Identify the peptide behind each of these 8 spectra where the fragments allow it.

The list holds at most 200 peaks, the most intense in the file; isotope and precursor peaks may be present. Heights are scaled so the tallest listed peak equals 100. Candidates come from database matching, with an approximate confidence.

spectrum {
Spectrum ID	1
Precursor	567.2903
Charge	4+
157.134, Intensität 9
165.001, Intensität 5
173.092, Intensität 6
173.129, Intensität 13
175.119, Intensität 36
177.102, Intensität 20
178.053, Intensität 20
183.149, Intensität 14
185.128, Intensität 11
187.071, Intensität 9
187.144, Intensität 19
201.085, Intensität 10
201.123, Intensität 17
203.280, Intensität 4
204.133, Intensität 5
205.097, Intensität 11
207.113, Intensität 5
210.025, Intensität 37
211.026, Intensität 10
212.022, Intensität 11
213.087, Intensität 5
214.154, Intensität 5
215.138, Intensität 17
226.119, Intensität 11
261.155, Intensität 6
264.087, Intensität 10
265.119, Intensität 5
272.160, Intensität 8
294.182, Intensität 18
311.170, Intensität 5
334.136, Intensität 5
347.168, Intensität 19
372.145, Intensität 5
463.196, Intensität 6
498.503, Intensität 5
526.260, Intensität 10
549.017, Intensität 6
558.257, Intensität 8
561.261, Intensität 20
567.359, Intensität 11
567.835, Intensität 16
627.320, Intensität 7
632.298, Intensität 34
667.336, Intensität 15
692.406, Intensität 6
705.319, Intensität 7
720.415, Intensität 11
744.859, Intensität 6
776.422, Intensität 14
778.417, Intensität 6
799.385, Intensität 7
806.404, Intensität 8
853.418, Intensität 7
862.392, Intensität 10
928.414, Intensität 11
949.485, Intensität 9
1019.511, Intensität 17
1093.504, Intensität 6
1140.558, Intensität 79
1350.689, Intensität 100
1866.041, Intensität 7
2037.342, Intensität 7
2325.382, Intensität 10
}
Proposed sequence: ATVAQIATC(+57.02)PITGE(+57.02)AHLYHR [15%]; alternatively ATVAQIATC(+57.02)PITGEAHLYH(+57.02)R [10%]; alternatively ATVAQIATC(+57.02)PITGEAH(+57.02)LYHR [10%]
Fragment ions for the leading candidate: 175.119 [y1+], 347.168 [y8+++], 1140.558 [y9+], 627.320 [y10++], 1350.689 [y11+], 173.092 [b2+], 272.160 [b3+], 667.336 [y11-NH3++]

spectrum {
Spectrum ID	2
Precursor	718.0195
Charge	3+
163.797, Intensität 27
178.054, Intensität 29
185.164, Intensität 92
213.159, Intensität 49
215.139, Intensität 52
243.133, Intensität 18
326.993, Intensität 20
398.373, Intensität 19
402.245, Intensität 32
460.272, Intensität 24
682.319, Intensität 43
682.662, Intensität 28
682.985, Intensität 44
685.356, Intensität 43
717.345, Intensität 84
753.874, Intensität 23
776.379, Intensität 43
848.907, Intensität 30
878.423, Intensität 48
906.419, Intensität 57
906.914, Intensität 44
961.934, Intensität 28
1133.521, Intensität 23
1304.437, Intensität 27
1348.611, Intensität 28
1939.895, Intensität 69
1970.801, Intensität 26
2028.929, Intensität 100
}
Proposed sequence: VLQDSYNALEKN(+0.98)SNDALEK [65%]; alternatively VLQDSYN(+0.98)ALEKNSNDALEK [20%]
Fragment ions for the leading candidate: 460.272 [y4+], 776.379 [y7+], 848.907 [y15++], 906.419 [y16++], 1939.895 [y17+], 213.159 [b2+], 961.934 [y17-NH3++], 185.164 [a2+], 906.914 [y16++ iso1]

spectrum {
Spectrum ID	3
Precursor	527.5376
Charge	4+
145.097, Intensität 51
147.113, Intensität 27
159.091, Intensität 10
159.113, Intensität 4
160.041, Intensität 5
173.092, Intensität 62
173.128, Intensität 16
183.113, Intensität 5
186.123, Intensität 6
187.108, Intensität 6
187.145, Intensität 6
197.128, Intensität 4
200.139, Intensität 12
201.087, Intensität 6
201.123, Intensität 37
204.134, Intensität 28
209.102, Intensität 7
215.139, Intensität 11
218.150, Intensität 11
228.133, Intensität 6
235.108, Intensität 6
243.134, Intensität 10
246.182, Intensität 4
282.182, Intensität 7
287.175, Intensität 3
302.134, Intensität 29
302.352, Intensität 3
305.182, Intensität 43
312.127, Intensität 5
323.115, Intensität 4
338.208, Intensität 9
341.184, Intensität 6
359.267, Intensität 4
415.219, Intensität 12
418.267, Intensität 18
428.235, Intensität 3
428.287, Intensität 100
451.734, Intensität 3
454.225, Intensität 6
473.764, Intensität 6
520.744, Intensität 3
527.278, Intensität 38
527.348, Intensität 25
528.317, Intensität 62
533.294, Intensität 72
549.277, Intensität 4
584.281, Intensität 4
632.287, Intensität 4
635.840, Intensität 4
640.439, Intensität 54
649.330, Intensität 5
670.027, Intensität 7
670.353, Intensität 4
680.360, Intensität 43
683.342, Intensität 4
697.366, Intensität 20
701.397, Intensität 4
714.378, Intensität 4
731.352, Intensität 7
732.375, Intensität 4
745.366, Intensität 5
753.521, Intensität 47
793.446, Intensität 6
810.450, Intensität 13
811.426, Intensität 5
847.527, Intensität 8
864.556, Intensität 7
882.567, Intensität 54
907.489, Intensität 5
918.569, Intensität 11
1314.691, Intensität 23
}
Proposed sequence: VTSAKEN(+0.98)IKEVNIFDITGK [75%]
Fragment ions: 147.113 [y1+], 204.134 [y2+], 305.182 [y3+], 418.267 [y4+], 533.294 [y5+], 680.360 [y6+], 793.446 [y7+], 907.489 [y8+], 670.027 [y18+++], 201.123 [b2+], 731.352 [b7+], 1314.691 [b12+], 186.123 [y2-H2O+], 187.108 [y2-NH3+], 287.175 [y3-H2O+], 183.113 [b2-H2O+], 341.184 [b4-H2O+], 649.330 [b12-NH3++], 173.128 [a2+]

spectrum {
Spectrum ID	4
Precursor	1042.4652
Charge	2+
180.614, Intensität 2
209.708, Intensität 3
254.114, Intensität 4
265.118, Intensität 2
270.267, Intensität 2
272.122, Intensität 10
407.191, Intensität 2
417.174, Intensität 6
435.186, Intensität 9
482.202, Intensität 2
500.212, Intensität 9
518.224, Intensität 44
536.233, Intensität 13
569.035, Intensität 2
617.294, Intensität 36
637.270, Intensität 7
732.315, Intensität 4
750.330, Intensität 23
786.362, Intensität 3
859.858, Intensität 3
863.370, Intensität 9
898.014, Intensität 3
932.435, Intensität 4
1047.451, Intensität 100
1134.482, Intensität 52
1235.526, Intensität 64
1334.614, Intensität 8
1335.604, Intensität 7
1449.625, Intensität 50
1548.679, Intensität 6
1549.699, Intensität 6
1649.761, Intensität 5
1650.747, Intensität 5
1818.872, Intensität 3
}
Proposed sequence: (+42.01)-AGTYTVDVTSPSPENC(+57.02)TSR [85%]
Calculated mass: 2082.9164 Da
Bond coverage: 10 of 18
Order not shown by the fragments: A1-T3, P11-S12, P13-E14, N15-R19
Fragment ions: 637.270 [y5+], 863.370 [y7+], 1047.451 [y9+], 1134.482 [y10+], 1235.526 [y11+], 1334.614 [y12+], 1449.625 [y13+], 1548.679 [y14+], 1649.761 [y15+], 272.122 [b3+], 435.186 [b4+], 536.233 [b5+], 750.330 [b7+], 254.114 [b3-H2O+], 417.174 [b4-H2O+], 518.224 [b5-H2O+], 617.294 [b6-H2O+], 732.315 [b7-H2O+], 932.435 [b9-H2O+], 407.191 [a4+], 265.118 [int(TY)]

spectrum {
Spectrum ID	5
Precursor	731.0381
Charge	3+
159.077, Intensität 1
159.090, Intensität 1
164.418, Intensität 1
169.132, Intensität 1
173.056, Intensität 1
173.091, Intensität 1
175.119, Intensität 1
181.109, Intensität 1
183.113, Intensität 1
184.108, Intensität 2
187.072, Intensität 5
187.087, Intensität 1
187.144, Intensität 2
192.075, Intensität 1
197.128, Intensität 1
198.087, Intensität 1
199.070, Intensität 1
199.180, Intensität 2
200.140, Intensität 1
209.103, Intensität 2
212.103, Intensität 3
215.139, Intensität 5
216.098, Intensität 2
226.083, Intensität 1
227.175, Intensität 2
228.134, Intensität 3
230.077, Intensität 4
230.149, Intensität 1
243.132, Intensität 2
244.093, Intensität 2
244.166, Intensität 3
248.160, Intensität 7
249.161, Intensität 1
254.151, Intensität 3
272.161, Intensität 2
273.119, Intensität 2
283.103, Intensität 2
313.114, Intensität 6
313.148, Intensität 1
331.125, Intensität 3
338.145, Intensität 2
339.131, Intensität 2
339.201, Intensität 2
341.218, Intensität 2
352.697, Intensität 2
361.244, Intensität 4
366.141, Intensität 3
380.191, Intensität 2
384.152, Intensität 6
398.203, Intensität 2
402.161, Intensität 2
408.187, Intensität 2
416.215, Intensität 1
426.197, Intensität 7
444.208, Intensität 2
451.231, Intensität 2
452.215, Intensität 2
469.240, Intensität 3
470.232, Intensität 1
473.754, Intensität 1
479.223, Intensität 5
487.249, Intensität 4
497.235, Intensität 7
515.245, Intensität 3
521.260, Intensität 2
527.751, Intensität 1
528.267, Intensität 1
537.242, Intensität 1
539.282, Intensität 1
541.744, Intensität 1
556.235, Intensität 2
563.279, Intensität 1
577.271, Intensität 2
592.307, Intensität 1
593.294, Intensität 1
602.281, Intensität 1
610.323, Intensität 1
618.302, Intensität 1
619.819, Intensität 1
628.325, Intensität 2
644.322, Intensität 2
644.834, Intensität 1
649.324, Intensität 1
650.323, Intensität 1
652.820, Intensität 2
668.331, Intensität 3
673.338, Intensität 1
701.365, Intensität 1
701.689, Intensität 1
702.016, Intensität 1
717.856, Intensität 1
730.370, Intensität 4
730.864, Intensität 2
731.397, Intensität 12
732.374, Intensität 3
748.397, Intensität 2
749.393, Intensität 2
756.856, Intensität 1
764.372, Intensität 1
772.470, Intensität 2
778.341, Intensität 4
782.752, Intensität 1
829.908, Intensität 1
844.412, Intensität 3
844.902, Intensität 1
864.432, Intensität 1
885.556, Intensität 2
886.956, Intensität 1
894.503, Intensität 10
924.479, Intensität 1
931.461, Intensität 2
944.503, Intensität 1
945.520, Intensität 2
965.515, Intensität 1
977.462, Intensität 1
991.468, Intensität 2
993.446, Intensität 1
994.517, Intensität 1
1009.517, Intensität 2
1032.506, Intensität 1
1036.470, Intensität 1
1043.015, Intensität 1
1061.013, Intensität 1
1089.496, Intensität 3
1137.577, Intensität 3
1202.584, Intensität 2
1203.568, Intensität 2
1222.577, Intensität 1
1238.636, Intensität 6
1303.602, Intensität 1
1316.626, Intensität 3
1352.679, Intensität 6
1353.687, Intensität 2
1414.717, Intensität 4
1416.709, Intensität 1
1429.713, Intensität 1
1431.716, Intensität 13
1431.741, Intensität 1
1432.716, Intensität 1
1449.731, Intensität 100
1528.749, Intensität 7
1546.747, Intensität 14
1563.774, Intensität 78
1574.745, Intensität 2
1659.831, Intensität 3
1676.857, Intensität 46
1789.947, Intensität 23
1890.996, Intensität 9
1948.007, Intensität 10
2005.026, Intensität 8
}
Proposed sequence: AN(+0.98)GGTLINPNTQDTRFELTK [98%]
Calculated mass: 2190.0917 Da
Bond coverage: 12 of 19
Order not shown by the fragments: A1-N2, T11-D13, T14-E17, T19-K20
Fragment ions: 248.160 [y2+], 361.244 [y3+], 894.503 [y7+], 1238.636 [y10+], 619.819 [y10++], 1352.679 [y11+], 1449.731 [y12+], 1563.774 [y13+], 1676.857 [y14+], 1789.947 [y15+], 1890.996 [y16+], 1948.007 [y17+], 2005.026 [y18+], 187.072 [b2+], 244.093 [b3+], 402.161 [b5+], 515.245 [b6+], 628.325 [b7+], 230.149 [y2-H2O+], 668.331 [y11-NH3++], 1431.716 [y12-H2O+], 1546.747 [y13-NH3+], 1659.831 [y14-NH3+], 886.956 [y15-NH3++], 226.083 [b3-H2O+], 283.103 [b4-H2O+], 384.152 [b5-H2O+], 497.235 [b6-H2O+], 610.323 [b7-H2O+], 159.077 [a2+], 216.098 [a3+], 487.249 [a6+], 173.056 [int(N(+0.98)G)], 184.108 [int(NP-CO)], 187.144 [int(TL-CO)], 197.128 [int(TL-H2O)], 199.180 [int(LI-CO)], 200.140 [int(IN-CO)], 212.103 [int(NP)], 215.139 [int(TL)], 227.175 [int(LI)], 228.134 [int(IN)], 230.077 [int(N(+0.98)GG)], 243.132 [int(EL)], 254.151 [int(GTL-H2O)], 272.161 [int(GTL)], 313.148 [int(PNT)], 331.125 [int(N(+0.98)GGT)], 341.218 [int(LIN)], 556.235 [int(PNTQD)], 249.161 [y2+ iso1], 1353.687 [y11+ iso1], 1432.716 [y12-H2O+ iso1]

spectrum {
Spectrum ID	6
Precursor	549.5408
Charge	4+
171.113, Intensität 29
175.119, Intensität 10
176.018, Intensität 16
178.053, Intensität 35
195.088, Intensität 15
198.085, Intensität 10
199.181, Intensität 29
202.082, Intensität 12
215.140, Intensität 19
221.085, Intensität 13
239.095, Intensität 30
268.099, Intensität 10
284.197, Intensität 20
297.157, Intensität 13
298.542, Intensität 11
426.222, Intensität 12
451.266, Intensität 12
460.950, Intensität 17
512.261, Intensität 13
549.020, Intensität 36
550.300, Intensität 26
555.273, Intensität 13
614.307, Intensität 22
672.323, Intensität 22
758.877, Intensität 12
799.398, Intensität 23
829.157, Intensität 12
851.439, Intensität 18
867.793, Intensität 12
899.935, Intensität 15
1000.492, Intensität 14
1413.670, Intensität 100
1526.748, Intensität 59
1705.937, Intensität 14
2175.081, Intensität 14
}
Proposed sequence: GLLINSAIADTQANKHSE(+57.02)GAK [15%]; alternatively GLLINSAIADTQANKH(+57.02)SEGAK [15%]; alternatively GLLINSAIADTQANK(+57.02)HSEGAK [10%]
Fragment ions for the leading candidate: 614.307 [y11++], 1413.670 [y13+], 1526.748 [y14+], 799.398 [y15++], 899.935 [y17++], 171.113 [b2+], 284.197 [b3+], 555.273 [y10-NH3++], 202.082 [int(NS)]

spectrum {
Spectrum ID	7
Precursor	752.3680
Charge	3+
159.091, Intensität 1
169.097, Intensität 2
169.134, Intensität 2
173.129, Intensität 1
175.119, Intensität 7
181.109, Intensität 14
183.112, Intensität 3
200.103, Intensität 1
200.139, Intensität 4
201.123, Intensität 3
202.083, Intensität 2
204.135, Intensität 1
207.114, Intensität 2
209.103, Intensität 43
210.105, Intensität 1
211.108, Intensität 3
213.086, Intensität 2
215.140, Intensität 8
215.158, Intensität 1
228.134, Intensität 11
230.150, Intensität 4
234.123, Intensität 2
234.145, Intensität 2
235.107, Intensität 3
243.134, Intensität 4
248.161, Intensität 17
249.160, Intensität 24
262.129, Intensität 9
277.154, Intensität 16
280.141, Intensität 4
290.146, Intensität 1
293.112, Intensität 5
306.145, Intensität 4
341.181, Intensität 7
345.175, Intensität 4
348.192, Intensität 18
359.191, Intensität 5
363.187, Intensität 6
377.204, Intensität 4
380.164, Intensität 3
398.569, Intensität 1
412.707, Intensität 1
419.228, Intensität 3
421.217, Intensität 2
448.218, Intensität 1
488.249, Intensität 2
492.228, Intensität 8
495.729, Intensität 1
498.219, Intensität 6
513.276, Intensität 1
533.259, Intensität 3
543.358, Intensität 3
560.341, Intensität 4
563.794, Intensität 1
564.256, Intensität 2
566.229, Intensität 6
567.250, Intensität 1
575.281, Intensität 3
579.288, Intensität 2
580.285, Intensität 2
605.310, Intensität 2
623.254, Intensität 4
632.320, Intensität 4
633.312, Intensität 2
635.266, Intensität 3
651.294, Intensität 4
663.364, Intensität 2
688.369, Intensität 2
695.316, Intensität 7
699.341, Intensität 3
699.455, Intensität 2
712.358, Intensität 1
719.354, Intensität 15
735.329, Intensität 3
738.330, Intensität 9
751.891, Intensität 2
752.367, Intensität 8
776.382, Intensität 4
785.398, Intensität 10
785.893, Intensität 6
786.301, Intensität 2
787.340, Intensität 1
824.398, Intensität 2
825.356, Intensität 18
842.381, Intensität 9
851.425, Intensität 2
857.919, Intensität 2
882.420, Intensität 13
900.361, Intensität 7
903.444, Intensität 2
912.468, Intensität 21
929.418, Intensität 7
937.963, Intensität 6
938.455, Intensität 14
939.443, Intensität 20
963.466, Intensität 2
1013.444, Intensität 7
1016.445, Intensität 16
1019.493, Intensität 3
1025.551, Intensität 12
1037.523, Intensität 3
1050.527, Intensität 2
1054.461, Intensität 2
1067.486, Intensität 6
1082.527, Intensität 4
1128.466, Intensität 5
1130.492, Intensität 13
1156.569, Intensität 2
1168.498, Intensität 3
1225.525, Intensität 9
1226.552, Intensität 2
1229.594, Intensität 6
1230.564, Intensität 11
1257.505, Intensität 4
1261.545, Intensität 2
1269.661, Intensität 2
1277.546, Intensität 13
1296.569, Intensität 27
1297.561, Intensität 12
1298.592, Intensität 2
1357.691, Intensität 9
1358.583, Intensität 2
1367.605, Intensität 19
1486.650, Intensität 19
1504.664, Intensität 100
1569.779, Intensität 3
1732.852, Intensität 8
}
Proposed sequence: K(+57.02)QWAQAAAIYELSSSNSESK [35%]; alternatively (+57.02)-KQWAQAAAIYELSSSNSESK [35%]
Fragment ions for the leading candidate: 234.145 [y2+], 363.187 [y3+], 564.256 [y5+], 651.294 [y6+], 738.330 [y7+], 825.356 [y8+], 1067.486 [y10+], 421.217 [b7++], 912.468 [b8+], 1025.551 [b9+], 513.276 [b9++], 903.444 [b16++], 345.175 [y3-H2O+], 341.181 [b5-H2O++], 824.398 [b7-NH3+], 412.707 [b7-NH3++], 937.963 [b17-H2O++], 752.367 [prec+++], 159.091 [imm. W]

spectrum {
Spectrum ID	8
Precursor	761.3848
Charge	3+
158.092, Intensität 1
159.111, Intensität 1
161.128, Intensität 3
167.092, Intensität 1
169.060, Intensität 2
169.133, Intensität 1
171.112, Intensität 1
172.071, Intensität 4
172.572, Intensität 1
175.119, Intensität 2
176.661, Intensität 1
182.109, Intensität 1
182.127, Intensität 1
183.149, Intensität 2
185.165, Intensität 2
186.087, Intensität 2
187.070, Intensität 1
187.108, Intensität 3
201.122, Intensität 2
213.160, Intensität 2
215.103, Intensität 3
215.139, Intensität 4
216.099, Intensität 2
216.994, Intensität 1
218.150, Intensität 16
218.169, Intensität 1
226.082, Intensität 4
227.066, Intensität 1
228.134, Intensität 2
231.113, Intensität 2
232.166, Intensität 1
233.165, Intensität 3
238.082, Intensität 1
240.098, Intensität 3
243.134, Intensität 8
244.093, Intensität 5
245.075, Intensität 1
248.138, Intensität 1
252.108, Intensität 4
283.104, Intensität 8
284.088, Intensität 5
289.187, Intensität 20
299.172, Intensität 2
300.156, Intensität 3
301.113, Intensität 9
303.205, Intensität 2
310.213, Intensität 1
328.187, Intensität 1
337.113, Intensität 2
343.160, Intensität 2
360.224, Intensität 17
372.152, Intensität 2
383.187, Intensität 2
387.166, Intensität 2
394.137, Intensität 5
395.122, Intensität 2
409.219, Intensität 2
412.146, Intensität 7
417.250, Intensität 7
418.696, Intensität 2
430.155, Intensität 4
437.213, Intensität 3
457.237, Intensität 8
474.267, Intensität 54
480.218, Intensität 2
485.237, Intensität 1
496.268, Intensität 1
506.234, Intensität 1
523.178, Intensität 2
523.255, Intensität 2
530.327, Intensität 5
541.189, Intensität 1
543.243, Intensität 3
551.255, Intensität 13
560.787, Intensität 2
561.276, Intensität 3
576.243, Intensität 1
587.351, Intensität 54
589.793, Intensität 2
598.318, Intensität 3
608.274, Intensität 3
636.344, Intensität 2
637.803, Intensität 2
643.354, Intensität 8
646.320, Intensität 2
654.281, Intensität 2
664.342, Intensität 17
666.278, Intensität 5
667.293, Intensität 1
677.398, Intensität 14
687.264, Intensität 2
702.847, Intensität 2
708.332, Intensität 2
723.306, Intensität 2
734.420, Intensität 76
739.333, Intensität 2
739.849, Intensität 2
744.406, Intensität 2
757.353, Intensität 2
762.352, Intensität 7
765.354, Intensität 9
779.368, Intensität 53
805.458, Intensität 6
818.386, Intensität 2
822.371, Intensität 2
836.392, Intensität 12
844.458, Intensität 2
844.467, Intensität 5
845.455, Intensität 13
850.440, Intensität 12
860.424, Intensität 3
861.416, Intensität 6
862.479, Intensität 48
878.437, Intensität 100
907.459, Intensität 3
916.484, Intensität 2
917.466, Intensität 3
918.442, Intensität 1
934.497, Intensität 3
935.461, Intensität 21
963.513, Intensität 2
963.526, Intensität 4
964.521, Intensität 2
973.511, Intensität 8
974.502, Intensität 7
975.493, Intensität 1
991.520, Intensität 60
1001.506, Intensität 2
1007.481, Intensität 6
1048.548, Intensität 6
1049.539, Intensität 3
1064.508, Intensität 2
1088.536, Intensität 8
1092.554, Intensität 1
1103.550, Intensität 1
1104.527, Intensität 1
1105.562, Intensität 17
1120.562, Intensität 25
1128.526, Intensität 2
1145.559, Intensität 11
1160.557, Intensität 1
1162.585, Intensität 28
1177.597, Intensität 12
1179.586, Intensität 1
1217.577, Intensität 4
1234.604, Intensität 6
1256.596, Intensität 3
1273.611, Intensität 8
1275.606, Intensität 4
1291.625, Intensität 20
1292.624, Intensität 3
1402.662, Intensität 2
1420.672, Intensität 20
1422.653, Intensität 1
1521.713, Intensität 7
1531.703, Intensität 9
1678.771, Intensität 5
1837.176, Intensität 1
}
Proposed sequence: no reliable match

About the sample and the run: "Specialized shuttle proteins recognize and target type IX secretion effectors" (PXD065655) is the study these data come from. The sample was sourced from Flavobacterium johnsoniae. The study asks which PorP/SprF-like shuttle proteins recognize Type B C-terminal domains (CTDs) of type IX secretion substrates in Flavobacterium johnsoniae. Strains producing sfGFP fused to various CTDs, or periplasmic sfGFP as a control, were cross-linked and anti-GFP pull-downs were analysed by label-free quantitative proteomics, with three biological replicates each injected three times. The peptides come from proteins digested with trypsin. MS/MS acquired on Q Exactive Plus. Charge deconvolution was applied to those fragments whose charge was readable.